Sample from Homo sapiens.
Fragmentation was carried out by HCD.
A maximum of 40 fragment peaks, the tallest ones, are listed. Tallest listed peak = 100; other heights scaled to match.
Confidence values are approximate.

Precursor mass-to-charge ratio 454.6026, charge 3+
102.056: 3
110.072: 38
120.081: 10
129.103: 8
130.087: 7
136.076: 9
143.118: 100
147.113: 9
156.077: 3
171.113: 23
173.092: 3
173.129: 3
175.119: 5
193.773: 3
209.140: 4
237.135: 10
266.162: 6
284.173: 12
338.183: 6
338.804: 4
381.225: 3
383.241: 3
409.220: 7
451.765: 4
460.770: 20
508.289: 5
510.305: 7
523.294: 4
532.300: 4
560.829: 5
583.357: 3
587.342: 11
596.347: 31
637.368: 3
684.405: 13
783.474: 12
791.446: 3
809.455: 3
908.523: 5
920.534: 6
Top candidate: GLATVHVTTVVHK
Match probability: 99%
Modifications: none
Calculated mass: 1360.7827 Da
Error: +2.4 ppm
Share of listed intensity explained: 83%
Species: Homo sapiens
Observed mass: 1360.786 Da
Residues the ladder does not order: G1-L2, T9-V10
Assigned peaks:
102.056: 3 ?
110.072: 38 imm H
120.081: 10 ?
129.103: 8 y_1-H2O
130.087: 7 y_1-NH3
136.076: 9 ?
143.118: 100 a_2
147.113: 9 y_1
156.077: 3 ?
171.113: 23 b_2
173.092: 3 internal AT
173.129: 3 ?
175.119: 5 ?
193.773: 3 ?
209.140: 4 internal VH-CO
237.135: 10 internal VH
266.162: 6 y_2-H2O
284.173: 12 y_2
338.183: 6 internal TVH
338.804: 4 ?
381.225: 3 ?
383.241: 3 y_3
409.220: 7 internal ATVH
451.765: 4 y_8-H2O^2
460.770: 20 y_8^2
508.289: 5 ?
510.305: 7 y_9^2
523.294: 4 ?
532.300: 4 ?
560.829: 5 y_10^2
583.357: 3 y_5
587.342: 11 y_11-H2O^2
596.347: 31 y_11^2
637.368: 3 ?
684.405: 13 y_6
783.474: 12 y_7
791.446: 3 ?
809.455: 3 ?
908.523: 5 ?
920.534: 6 y_8